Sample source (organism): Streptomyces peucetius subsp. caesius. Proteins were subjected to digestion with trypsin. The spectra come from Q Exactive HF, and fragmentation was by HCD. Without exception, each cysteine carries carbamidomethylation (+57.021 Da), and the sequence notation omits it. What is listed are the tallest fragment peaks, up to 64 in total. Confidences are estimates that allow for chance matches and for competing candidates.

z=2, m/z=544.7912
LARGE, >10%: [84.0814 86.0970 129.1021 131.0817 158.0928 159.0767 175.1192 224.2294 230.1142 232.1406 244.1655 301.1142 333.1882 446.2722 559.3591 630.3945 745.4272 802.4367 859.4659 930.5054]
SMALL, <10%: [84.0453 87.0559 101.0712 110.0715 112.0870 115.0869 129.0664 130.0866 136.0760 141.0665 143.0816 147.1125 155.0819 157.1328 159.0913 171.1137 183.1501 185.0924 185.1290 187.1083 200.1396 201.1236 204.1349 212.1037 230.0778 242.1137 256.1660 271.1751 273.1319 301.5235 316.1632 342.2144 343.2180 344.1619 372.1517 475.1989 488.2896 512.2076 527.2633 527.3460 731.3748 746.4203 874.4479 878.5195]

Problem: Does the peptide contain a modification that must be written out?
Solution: No, nothing to report.

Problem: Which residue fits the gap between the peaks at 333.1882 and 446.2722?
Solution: Here the gap is 113.0840, a match for leucine or isoleucine (L/I) with its residue mass of 113.0841.

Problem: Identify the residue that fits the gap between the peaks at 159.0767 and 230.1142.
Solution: Between the peaks lies a gap of 71.0375, matching alanine (A), for which the residue mass is 71.0371.

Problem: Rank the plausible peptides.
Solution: SAAGGDALLTGR
Confidence in the match: 99%
Other candidates: none in contention

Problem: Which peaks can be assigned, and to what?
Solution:
- imm. L/I, 86.0970
- int AG-CO, 101.0712
- imm. R-NH3, 112.0870
- int AA-CO, 115.0869
- int AG, 129.0664
- a2+, 131.0817
- b2-H2O+, 141.0665
- int AA, 143.0816
- int AL-CO, 157.1328
- y1-NH3+, 158.0928
- b2+, 159.0767
- y1+, 175.1192
- int AL, 185.1290
- b3-H2O+, 212.1037
- int GGD, 230.0778
- b3+, 230.1142
- y2+, 232.1406
- int AGGD, 301.1142
- y3-NH3+, 316.1632
- y3+, 333.1882
- b5+, 344.1619
- y4+, 446.2722
- b7-H2O+, 512.2076
- y5+, 559.3591
- y6+, 630.3945
- y7+, 745.4272
- y8+, 802.4367
- y9+, 859.4659
- y10+, 930.5054

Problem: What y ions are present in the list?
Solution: y1, y2, y3, y4, y5, y6, y7, y8, y9 and y10.

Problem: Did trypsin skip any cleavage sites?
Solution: No site was missed.

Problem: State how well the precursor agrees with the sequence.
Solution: Theoretical m/z 544.7884; mass error +5.2 ppm.